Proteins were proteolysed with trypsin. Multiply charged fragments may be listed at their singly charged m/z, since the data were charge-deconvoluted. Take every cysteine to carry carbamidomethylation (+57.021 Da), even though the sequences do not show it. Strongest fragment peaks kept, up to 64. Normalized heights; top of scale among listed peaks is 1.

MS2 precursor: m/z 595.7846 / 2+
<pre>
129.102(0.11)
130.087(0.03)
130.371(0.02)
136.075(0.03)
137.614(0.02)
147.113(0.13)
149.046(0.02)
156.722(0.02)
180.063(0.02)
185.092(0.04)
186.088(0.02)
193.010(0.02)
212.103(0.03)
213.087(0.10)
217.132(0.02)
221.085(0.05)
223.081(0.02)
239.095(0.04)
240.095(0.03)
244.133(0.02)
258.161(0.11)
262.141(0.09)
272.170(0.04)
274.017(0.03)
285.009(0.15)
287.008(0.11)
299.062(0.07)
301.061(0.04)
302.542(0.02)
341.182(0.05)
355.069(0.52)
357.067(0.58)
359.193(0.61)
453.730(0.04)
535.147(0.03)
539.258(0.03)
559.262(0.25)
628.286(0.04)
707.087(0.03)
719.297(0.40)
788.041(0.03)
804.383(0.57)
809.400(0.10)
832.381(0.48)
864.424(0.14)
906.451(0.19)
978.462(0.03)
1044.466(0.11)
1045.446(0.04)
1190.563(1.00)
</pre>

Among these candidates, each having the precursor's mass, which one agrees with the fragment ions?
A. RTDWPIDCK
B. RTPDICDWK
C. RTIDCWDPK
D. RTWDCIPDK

Answer: D
b and y ions matched in the spectrum: 4 for A, 3 for B, 5 for C and 8 for D.

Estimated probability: 99%
Fragment annotation:
129.10 → y1-18
130.09 → y1-17
147.11 → y1
244.13 → y2-18
258.16 → b2
262.14 → y2
341.18 → y3-18
359.19 → y3
559.26 → b4
719.30 → b5
804.38 → a6
832.38 → b6
1044.47 → b8
1190.56 → precursor